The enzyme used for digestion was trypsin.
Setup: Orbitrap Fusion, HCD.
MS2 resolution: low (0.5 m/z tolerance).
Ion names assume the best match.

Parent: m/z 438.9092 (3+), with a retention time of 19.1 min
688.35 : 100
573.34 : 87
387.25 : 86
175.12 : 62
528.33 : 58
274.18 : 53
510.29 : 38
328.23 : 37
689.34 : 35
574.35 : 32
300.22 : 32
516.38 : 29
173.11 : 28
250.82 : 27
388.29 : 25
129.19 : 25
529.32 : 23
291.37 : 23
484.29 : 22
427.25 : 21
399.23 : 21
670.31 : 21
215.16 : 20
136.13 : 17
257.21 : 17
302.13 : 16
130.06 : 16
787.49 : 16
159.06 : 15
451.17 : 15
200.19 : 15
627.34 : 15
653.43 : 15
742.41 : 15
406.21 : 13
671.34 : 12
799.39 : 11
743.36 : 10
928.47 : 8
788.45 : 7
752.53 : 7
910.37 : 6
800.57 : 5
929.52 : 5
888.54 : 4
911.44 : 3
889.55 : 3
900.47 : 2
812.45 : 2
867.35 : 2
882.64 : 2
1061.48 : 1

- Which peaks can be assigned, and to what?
  175.12 = y1, 257.21 = y2-NH3, 274.18 = y2, 387.25 = b3, 388.29 = b3 iso1, 516.38 = b4, 799.39 = y6, 800.57 = y6 iso1, 928.47 = y7, 929.52 = y7 iso1

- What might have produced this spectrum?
  EQEEKLQRVR
Confidence: 99%
Runners-up: -

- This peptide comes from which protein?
  Tripartite motif-containing protein 54 (TRIM54, Q9BYV2), residues 238 to 247.

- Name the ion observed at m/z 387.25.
  m/z 387.25 represents b3, namely the first 3 residues (EQE), charge 1+.